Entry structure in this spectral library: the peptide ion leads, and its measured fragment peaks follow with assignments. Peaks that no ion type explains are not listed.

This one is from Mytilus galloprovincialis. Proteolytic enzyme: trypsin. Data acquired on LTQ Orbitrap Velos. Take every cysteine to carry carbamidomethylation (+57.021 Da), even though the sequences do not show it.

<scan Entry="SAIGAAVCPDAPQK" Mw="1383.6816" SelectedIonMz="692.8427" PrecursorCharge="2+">
<Mz>129.101 131.080 133.042 147.112 159.075 200.101 242.148 254.147 257.159 258.143 275.169 284.122 311.169 354.212 355.194 372.221 373.114 443.257 444.150 655.333 815.364</Mz>
<h>10 19 12 12 30 49 41 12 31 63 21 45 12 11 11 100 64 33 20 22 21</h>
<assignment>"y1-18" "a2" "Imm-C(cam)" "y1" "b2" "internal GAA" "internal AIG" "b3-18" "y2-18" "y2-17" "y2" "internal PDA" "b4-18" "y3-18" "y3-17" "y3" "internal CPD" "y4" "internal CPDA" "y6" "y7"</assignment>
</scan>
Match probability: 0.99

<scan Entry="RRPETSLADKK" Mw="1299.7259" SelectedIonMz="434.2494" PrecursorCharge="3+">
<Mz>129.102 130.086 147.112 157.108 270.156 275.207 296.182 315.165 320.679 355.187 364.195 428.246 428.577 513.769 522.279 577.818 623.322 710.362</Mz>
<h>100 32 44 25 17 26 71 18 11 13 21 9 9 57 29 14 16 23</h>
<assignment>"y1-18" "y1-17" "y1" "b2^2" "b4^2" "y2" "b2-17" "internal ADK" "b5^2" "b6-18^2" "b6^2" "precursor-18^3" "precursor-17^3" "b9^2" "b4-17" "b10^2" "b5-17" "b6-17"</assignment>
</scan>
Match probability: 0.99

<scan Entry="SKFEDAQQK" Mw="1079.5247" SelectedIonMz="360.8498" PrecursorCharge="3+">
<Mz>120.081 129.102 130.086 147.113 198.123 199.108 200.102 216.134 237.636 246.626 249.123 257.161 258.144 275.171 277.118 304.142 339.658 345.192 354.845 355.175 363.202 386.201 392.145 403.230 433.207 457.241 474.269 492.245 497.251 607.271</Mz>
<h>32 100 15 18 10 7 6 32 8 7 17 19 40 13 10 16 6 12 7 9 14 40 7 19 9 6 20 10 9 25</h>
<assignment>"Imm-F" "y1-18" "y1-17" "y1" "b2-18" "b2-17" "internal AQ" "b2" "y4^2" "b4^2" "internal FE-28" "y2-18" "y2-17" "y2" "internal FE" "b5^2" "b6^2" "b3-18" "precursor-18^3" "precursor-17^3" "b3" "y3-17" "internal FED" "y3" "y7^2" "y4-17" "y4" "b4" "y8^2" "b5"</assignment>
</scan>
Match probability: 0.99

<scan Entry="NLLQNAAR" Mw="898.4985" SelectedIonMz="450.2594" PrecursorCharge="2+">
<Mz>158.093 175.119 186.088 200.140 211.108 228.135 229.129 242.150 243.109 246.156 314.147 317.194 323.208 324.191 336.693 341.219 356.194 414.210 431.237 542.269 559.295 655.354 672.379</Mz>
<h>11 24 3 100 2 27 4 7 4 5 2 6 2 2 3 11 2 5 23 11 55 3 83</h>
<assignment>"y1-17" "y1" "internal NA" "a2" "b2-17" "b2" "y2-17" "internal LQ" "internal QN" "y2" "internal QNA" "y3" "b3-18" "b3-17" "y6^2" "b3" "internal LQN" "y4-17" "y4" "y5-17" "y5" "y6-17" "y6"</assignment>
</scan>
Match probability: 0.99

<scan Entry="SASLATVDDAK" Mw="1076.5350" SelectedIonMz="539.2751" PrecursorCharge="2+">
<Mz>129.102 130.086 131.081 141.066 145.097 147.113 155.081 157.133 159.076 173.093 185.129 187.108 200.139 201.123 203.066 215.102 218.112 218.150 228.098 231.061 246.108 254.150 272.160 316.151 330.130 333.177 341.181 430.193 431.176 448.202 547.271 648.319 701.346 719.356 832.440 919.469</Mz>
<h>19 19 89 6 8 33 8 10 100 19 10 8 8 59 15 9 6 57 62 17 43 22 11 7 16 23 11 6 12 30 22 58 17 89 17 32</h>
<assignment>"y1-18" "y1-17" "a2" "b2-18" "internal AT-28" "y1" "internal AT-18" "internal LA-28" "b2" "internal AT" "internal LA" "internal VD-28" "y2-18" "y2-17" "internal DD-28" "internal VD" "a3" "y2" "b3-18" "internal DD" "b3" "internal ASL-18" "internal ASL" "y3-17" "internal VDD" "y3" "b4-18" "y4-18" "y4-17" "y4" "y5" "y6" "y7-18" "y7" "y8" "y9"</assignment>
</scan>
Match probability: 0.99

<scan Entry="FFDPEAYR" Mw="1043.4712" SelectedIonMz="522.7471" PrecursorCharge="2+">
<Mz>120.081 136.076 158.093 173.093 175.120 183.077 185.093 199.108 201.088 207.113 213.088 227.104 235.109 263.104 267.150 295.145 298.141 318.162 321.157 324.120 338.184 342.131 392.194 409.220 410.171 413.166 461.204 520.253 538.264 617.304 618.290 635.317 733.312 750.344 897.411</Mz>
<h>100 26 9 4 22 1 9 28 2 10 5 27 3 3 36 5 11 7 7 1 4 4 3 14 2 2 1 1 7 1 4 86 1 19 5</h>
<assignment>"Imm-F" "Imm-Y" "y1-17" "internal EA-28" "y1" "internal EA-18" "internal DP-28" "internal PE-28" "internal EA" "internal AY-28" "internal DP" "internal PE" "internal AY" "internal FD" "a2" "b2" "internal PEA" "y5^2" "y2-17" "internal DPE-18" "y2" "internal DPE" "y3-17" "y3" "b3" "internal DPEA" "internal PEAY" "y4-18" "y4" "y5-18" "y5-17" "y5" "y6-17" "y6" "y7"</assignment>
</scan>
Match probability: 0.99